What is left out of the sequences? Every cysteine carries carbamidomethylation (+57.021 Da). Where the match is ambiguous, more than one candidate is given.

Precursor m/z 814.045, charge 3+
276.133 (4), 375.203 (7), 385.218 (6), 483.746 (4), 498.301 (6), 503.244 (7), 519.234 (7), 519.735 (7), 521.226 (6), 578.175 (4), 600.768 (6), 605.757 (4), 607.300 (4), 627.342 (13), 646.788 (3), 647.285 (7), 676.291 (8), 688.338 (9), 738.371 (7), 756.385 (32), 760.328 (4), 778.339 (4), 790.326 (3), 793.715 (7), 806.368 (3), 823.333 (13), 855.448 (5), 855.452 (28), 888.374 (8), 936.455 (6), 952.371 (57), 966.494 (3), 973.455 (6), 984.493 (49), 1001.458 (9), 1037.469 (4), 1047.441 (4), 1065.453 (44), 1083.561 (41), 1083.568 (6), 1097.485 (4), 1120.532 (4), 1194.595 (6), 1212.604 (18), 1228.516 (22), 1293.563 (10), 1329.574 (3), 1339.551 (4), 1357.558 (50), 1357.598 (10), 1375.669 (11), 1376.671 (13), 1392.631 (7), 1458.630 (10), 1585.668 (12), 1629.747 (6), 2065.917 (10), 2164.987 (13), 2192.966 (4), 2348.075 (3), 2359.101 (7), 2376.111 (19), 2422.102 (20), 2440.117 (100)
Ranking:
1. M(ox)KVEGDM(ox)EIYEVEVEELHTK | 0.99
Modified residues: oxidation on M1 and oxidation on M7
Monoisotopic mass: 2439.1185 Da
Share of listed intensity explained: 73%
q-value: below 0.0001
Neutral mass: 2439.113 Da
Explained peaks:
276.133 4 b2
375.203 7 b3
385.218 6 y3
483.746 4 y8-H2O²⁺
498.301 6 y4
503.244 7 unknown
519.234 7 unknown
519.735 7 unknown
521.226 6 unknown
578.175 4 unknown
600.768 6 unknown
605.757 4 b10-H2O²⁺
607.300 4 unknown
627.342 13 y5
646.788 3 unknown
647.285 7 unknown
676.291 8 b6
688.338 9 y11²⁺
738.371 7 y6-H2O
756.385 32 y6
760.328 4 unknown
778.339 4 unknown
790.326 3 unknown
793.715 7 unknown
806.368 3 unknown
823.333 13 b7
855.448 5 unknown
855.452 28 y7
888.374 8 b8-CH4SO
936.455 6 unknown
952.371 57 b8
966.494 3 unknown
973.455 6 unknown
984.493 49 y8
1001.458 9 b9-CH4SO
1037.469 4 unknown
1047.441 4 b9-H2O
1065.453 44 b9
1083.561 41 unknown
1083.568 6 y9
1097.485 4 unknown
1120.532 4 unknown
1194.595 6 y10-H2O
1212.604 18 y10
1228.516 22 b10
1293.563 10 b11-CH4SO
1329.574 3 unknown
1339.551 4 b11-H2O
1357.558 50 b11
1357.598 10 unknown
1375.669 11 y11
1376.671 13 y11 13C
1392.631 7 b12-CH4SO
1458.630 10 unknown
1585.668 12 b13
1629.747 6 unknown
2065.917 10 y17
2164.987 13 y18
2192.966 4 b18
2348.075 3 unknown
2359.101 7 unknown
2376.111 19 unknown
2422.102 20 unknown
2440.117 100 prec

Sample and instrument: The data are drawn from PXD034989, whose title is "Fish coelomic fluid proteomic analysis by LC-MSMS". Digest: trypsin. For these measurements the instrument was timsTOF Pro.